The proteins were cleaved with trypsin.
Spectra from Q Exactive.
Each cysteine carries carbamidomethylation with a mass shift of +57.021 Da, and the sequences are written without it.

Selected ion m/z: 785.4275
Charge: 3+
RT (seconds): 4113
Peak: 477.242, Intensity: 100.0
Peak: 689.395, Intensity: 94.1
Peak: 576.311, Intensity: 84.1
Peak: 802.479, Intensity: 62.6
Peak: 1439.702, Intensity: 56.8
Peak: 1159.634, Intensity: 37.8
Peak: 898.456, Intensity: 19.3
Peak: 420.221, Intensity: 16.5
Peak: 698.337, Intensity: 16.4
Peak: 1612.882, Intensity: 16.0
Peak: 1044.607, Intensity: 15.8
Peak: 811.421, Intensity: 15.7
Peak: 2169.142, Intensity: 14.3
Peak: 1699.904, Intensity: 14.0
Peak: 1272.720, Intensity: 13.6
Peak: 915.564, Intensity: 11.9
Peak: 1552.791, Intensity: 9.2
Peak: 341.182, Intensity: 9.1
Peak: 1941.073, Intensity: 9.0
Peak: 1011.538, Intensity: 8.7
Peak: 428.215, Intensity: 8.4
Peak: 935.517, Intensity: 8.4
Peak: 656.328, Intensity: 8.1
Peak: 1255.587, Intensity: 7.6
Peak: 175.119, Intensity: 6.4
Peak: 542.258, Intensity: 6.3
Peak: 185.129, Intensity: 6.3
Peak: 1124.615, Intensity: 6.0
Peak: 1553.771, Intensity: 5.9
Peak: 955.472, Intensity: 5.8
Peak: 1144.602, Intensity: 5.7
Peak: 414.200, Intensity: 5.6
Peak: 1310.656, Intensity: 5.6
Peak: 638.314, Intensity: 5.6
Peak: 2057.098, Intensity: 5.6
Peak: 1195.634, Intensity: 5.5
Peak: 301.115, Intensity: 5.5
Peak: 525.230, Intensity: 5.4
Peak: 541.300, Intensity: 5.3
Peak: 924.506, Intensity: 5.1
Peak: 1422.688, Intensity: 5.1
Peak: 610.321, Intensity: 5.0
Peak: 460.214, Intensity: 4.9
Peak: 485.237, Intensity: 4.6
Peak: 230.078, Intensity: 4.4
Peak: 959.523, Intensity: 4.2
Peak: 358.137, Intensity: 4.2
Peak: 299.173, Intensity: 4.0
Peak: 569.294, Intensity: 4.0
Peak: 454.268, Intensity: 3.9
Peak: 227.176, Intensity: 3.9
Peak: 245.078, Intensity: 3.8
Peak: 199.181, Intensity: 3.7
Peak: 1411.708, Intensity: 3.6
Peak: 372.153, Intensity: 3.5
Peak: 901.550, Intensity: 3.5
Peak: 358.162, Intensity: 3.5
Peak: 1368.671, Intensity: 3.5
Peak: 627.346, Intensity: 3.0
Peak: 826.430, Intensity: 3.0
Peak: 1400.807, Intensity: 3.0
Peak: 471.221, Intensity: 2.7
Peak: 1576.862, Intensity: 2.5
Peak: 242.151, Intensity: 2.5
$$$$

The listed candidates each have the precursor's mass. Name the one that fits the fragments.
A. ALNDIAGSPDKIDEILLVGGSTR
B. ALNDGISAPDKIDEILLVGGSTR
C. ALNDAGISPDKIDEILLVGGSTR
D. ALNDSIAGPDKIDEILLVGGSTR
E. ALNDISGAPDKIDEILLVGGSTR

(C)

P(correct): 99%
Ion assignments: 175.12 [y1], 420.22 [y4], 477.24 [y5], 576.31 [y6], 689.40 [y7], 802.48 [y8], 915.56 [y9], 1044.61 [y10], 1159.63 [y11], 1272.72 [y12], 1400.81 [y13], 1612.88 [y15], 935.52 [y18^2+], 1941.07 [y19], 185.13 [b2], 299.17 [b3], 414.20 [b4], 485.24 [b5], 542.26 [b6], 1195.63 [b12], 1310.66 [b13], 1439.70 [b14], 1552.79 [b15], 460.21 [y5-17], 525.23 [b6-17], 638.31 [b7-17], 1422.69 [b14-17], 959.52 [b19-17^2+], 1411.71 [a14], 199.18 [IL-28 internal], 227.18 [IL internal], 230.08 [ND internal], 242.15 [AGI internal], 245.08 [DE internal], 301.12 [NDA internal], 341.18 [PDK internal], 358.14 [NDAG internal], 358.16 [IDE internal], 428.22 [SPDK internal], 454.27 [PDKI internal], 569.29 [PDKID internal], 698.34 [PDKIDE internal]